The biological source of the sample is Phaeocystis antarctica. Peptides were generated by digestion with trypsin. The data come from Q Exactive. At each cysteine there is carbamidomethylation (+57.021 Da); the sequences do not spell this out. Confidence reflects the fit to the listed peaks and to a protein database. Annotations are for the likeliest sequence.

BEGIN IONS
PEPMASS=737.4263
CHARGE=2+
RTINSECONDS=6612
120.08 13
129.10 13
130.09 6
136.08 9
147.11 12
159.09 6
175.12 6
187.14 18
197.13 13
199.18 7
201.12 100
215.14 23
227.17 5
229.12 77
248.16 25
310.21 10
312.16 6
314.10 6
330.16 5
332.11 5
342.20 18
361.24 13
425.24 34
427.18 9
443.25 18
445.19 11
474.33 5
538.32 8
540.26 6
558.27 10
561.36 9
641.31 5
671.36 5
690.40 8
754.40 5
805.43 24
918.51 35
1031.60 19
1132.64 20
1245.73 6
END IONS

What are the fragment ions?
- y1 +K, 147.11
- y2 +T, 248.16
- y3 +I, 361.24
- y4 +L, 474.33
- y5 +S, 561.36
- y6 +E, 690.40
- y7 +D, 805.43
- y8 +L, 918.51
- y9 +L, 1031.60
- y10 +T, 1132.64
- y11 +L, 1245.73
- b2 +DI, 229.12
- b3 +L, 342.20
- b4 +T, 443.25
- y1-H2O, 129.10
- y1-NH3, 130.09
- b4-H2O, 425.24
- b5-H2O, 538.32
- a2, 201.12
- int(LT-CO), 187.14
- int(LT-H2O), 197.13
- int(IL-CO), 199.18
- int(LT), 215.14
- int(IL), 227.17
- int(ESL-H2O), 312.16
- int(DES-H2O), 314.10
- int(ESL), 330.16
- int(DES), 332.11
- int(LDES), 445.19

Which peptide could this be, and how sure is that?
* DILTLLDESLITK (secure)